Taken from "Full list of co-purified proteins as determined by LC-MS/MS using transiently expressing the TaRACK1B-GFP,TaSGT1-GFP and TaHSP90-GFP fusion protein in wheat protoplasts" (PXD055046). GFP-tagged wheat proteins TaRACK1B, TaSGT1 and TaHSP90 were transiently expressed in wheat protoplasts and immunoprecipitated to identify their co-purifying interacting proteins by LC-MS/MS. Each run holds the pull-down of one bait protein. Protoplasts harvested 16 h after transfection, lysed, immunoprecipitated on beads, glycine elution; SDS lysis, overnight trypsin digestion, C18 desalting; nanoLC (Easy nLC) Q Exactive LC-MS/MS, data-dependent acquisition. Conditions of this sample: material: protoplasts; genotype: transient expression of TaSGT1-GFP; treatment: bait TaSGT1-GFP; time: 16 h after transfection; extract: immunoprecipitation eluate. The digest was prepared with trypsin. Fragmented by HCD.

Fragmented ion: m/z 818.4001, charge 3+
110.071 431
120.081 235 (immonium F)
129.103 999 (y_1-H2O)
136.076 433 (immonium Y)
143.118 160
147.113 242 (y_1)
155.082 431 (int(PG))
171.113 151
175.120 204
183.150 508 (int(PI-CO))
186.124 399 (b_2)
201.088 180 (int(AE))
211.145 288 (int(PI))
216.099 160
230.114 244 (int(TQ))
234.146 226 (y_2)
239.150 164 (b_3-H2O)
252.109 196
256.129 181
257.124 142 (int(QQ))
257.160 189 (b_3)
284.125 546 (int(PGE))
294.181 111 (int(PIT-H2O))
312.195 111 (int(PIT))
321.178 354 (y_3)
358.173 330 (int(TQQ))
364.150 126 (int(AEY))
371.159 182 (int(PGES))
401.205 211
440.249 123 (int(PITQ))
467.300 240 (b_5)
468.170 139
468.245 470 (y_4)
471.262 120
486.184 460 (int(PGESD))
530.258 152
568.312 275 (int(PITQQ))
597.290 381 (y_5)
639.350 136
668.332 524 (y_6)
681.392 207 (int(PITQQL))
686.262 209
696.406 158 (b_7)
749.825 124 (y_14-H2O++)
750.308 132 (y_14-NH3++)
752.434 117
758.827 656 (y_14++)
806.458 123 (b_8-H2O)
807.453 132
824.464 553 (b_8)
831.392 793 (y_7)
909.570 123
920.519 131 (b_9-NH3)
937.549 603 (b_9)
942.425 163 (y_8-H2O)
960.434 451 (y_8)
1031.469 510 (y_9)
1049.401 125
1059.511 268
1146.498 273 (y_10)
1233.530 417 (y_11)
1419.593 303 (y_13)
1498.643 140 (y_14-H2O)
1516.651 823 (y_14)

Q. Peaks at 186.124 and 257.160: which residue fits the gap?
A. Between the peaks lies a gap of 71.036, matching alanine (A), for which the residue mass is 71.037.

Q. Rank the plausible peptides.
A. GKAPITQQLPGESDAEYAEFSSK
Est. probability: 99%

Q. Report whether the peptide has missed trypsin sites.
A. After K2; 1 in total.